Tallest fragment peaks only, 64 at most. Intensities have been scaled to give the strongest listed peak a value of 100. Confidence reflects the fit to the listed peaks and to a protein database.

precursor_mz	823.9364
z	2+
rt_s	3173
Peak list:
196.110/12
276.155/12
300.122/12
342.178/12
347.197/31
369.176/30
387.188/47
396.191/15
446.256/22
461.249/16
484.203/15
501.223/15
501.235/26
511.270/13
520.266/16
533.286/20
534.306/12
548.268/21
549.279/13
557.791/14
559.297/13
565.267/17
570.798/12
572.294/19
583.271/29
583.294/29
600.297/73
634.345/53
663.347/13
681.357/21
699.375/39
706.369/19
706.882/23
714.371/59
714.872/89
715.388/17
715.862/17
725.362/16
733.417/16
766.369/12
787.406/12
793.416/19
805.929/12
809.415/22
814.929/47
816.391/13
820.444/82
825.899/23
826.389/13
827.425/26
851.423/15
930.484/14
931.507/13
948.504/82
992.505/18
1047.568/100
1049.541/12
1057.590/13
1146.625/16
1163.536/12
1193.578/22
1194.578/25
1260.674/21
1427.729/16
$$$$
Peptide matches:
  (fo)-TKENVVQSVTSVAEK | probable
Mods: formylation on the N-terminus
Formula: C69H119N19O27
Theoretical neutral mass: 1645.8523 Da
Share of listed intensity explained: 55%
Backbone bonds with an ion: 11 of 14
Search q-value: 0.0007
Source protein: Gamma-synuclein (SNCG, O76070)
Species: Homo sapiens
Neutral mass: 1645.858 Da
Peak identities: y2 (276.155) | y3 (347.197) | y4 (446.256) | y5 (533.286) | y6 (634.345) | y7 (733.417) | y8 (820.444) | y9 (948.504) | y10 (1047.568) | y11 (1146.625) | y12 (1260.674) | b3 (387.188) | b4 (501.235) | b5 (600.297) | b6 (699.375) | b7 (827.425) | b10++ (557.791) | y7-H2O (715.388) | y9-H2O (930.484) | b3-H2O (369.176) | b4-NH3 (484.203) | b5-NH3 (583.271) | b6-H2O (681.357) | b7-H2O (809.415) | b10-NH3++ (549.279) | precursor-H2O++ (814.929)

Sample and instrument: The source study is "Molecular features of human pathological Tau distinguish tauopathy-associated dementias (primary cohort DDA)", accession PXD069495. Origin (species): Homo sapiens. Conditions of this sample: material: cerebral cortex; clinical group: chronic traumatic encephalopathy; extract: sarkosyl-insoluble fraction. The sample was digested using trypsin. Data were collected on timsTOF Pro.